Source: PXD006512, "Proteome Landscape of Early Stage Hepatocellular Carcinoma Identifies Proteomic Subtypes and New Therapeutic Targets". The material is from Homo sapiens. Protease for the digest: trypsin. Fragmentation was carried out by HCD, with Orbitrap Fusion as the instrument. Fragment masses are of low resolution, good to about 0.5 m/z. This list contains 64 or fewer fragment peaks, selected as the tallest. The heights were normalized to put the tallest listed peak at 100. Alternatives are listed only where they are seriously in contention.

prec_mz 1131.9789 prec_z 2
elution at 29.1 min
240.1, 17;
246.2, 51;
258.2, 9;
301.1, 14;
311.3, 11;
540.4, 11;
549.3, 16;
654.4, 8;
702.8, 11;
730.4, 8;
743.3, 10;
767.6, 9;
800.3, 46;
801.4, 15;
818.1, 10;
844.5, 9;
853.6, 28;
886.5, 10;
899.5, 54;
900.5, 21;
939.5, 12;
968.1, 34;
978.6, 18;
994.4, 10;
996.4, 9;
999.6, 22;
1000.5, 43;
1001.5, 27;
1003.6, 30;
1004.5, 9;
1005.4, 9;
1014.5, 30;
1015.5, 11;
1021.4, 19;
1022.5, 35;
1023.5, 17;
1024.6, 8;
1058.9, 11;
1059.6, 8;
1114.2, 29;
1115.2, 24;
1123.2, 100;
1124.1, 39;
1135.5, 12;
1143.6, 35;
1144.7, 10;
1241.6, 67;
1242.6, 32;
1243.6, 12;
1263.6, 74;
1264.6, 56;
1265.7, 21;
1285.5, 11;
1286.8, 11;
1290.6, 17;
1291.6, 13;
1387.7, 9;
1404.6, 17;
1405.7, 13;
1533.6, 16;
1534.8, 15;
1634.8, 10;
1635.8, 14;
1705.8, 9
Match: EQAGGDATENFEDVGH[Carbamidomethyl]STDAR - 0.90
Modifications: carbamidomethylation on H16; Monoisotopic mass: 2261.9421 Da; Mass error: +0.5 ppm; Explained intensity: 53%; Cleavages seen: 15 of 20
Assignments: b2-H2O = 240.1 | y2 = 246.2 | b2 = 258.2 | a3 = 301.1 | b3-H2O = 311.3 | b6-H2O = 540.4 | y5 = 549.3 | y12++ = 702.8 | b8 = 730.4 | y6 = 743.3 | y13++ = 767.6 | y7 = 800.3 | y7 isotope = 801.4 | y14++ = 818.1 | y15-H2O++ = 844.5 | y15++ = 853.6 | y8 = 899.5 | y8 isotope = 900.5 | y17++ = 939.5 | y18++ = 968.1 | y9-H2O = 996.4 | y19++ = 1003.6 | y9 = 1014.5 | y9 isotope = 1015.5 | precursor-H2O++ = 1123.2 | y10 = 1143.6 | y10 isotope = 1144.7 | y11 = 1290.6 | y11 isotope = 1291.6 | y12-NH3 = 1387.7 | y12 = 1404.6 | y12 isotope = 1405.7 | y13 = 1533.6 | y13 isotope = 1534.8 | y14 = 1634.8 | y15 = 1705.8